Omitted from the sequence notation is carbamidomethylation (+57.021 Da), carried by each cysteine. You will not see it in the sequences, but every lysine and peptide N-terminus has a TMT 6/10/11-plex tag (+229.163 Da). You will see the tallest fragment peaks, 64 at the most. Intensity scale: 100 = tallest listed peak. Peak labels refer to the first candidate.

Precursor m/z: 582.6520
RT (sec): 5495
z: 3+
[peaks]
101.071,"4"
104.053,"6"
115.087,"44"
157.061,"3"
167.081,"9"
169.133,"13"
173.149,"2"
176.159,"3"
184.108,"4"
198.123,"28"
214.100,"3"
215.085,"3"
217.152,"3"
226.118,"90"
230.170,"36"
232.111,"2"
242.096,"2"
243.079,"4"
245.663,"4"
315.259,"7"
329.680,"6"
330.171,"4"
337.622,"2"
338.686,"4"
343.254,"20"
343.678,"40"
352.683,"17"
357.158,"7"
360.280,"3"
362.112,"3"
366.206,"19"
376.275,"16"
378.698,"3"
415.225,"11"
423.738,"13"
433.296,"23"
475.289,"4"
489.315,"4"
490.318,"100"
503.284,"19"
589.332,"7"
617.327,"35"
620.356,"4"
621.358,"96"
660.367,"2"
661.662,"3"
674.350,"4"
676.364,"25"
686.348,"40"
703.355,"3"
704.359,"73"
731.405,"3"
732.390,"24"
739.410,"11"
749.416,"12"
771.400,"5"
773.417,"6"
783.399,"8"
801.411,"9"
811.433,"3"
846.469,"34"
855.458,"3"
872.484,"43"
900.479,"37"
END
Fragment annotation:
mz,ion
101.071,imm(Q)
104.053,imm(M)
198.123,internal-PQ-CO
217.152,y2++
226.118,internal-PQ
230.170,whole tag
245.663,y3++
315.259,a1
343.254,b1
357.158,internal-PQM
362.112,internal-CNS
376.275,y1
415.225,y6-NH3++
423.738,y6++
433.296,y2
475.289,a2
490.318,y3
503.284,b2
589.332,a3
617.327,b3
621.358,y4
676.364,a4
686.348,b4-H2O
704.359,b4
732.390,y5-NH3
749.416,y5
773.417,a5
783.399,b5-H2O
801.411,b5
846.469,y6
872.484,a6
900.479,b6
Putative peptide: LCNSPVPQMGGK (prob. 99%)
PTMs: only the fixed ones
Chemical formula: C69[13C]8H130N18[15N]2O21S2
Monoisotopic mass: 1744.9370 Da
Precursor mass error: -1.6 ppm
From protein: Thrombospondin-2 (Thbs2, Q03350)
Protein positions: 463-474
Neutral mass: 1744.934 Da
Order not fixed by the main ion series: none

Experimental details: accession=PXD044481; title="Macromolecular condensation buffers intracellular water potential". Origin (species): Mus musculus. The protease used was trypsin. MS/MS on Q Exactive, fragmentation by HCD.